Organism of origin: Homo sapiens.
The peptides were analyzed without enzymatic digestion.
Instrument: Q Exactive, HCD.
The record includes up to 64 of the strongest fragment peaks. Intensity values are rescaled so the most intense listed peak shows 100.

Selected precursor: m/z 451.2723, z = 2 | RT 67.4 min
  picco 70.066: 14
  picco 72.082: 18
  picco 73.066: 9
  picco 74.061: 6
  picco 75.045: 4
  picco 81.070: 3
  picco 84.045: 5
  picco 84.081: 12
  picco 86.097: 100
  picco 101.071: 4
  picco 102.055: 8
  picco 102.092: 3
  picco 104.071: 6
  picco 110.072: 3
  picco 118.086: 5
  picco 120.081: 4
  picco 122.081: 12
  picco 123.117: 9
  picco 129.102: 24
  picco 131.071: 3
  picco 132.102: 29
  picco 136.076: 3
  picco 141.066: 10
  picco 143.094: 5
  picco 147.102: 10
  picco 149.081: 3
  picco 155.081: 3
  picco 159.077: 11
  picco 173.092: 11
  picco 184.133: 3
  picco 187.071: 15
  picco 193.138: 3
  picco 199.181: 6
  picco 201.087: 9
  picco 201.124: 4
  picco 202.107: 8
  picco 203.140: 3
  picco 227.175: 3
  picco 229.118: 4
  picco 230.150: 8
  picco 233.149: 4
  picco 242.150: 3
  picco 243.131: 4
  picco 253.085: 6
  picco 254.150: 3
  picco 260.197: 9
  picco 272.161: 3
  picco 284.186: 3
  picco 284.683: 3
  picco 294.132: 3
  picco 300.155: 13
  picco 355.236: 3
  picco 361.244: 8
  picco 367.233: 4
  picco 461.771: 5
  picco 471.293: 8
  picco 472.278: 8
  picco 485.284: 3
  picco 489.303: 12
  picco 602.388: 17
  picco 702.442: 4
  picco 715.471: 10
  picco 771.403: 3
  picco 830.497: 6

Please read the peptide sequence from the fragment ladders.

Precursor: m/z 451.2723; charge: 2+; neutral mass: 900.530 Da.

With water plus a proton (19.018) as the starting point, the y ladder from the C-terminus reads:
y1 132.102: +113.084 = L/I
y2 260.197: +128.095 = K
y3 361.244: +101.047 = T
y4 489.303: +128.059 = Q
y5 602.388: +113.085 = L/I
y6 715.471: +113.083 = L/I
y7 830.497: +115.026 = D
What is left from the last y ion to MH+: 71.04 = A

The b ladder begins at 1.007 (a proton) and is read from the N-terminus:
b ion 187.071: +186.064 = a gap that may be W, or A + D, or E + G (this step gives no order)
b ion 300.155: +113.084 = L/I

The matching sequence is ADLLQTKL, which has a calculated mass of 900.528 Da. Note that the steps do not separate L from I.

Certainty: confident, 99%
Fragment ions: y1+ 132.102 | y2+ 260.197 | y3+ 361.244 | y4+ 489.303 | y5+ 602.388 | y6+ 715.471 | y7+ 830.497 | b2+ 187.071 | b3+ 300.155 | y4-H2O+ 471.293 | y4-NH3+ 472.278 | a2+ 159.077 | a3+ 272.161 | internal-LL-CO 199.181 | internal-DL-CO 201.124 | internal-LL 227.175 | internal-DL 229.118 | internal-TK 230.150 | internal-LQ 242.150 | internal-LLQ 355.236 | T immonium 74.061 | Q-NH3 immonium 84.045 | K-NH3 immonium 84.081 | L/I immonium 86.097 | Q immonium 101.071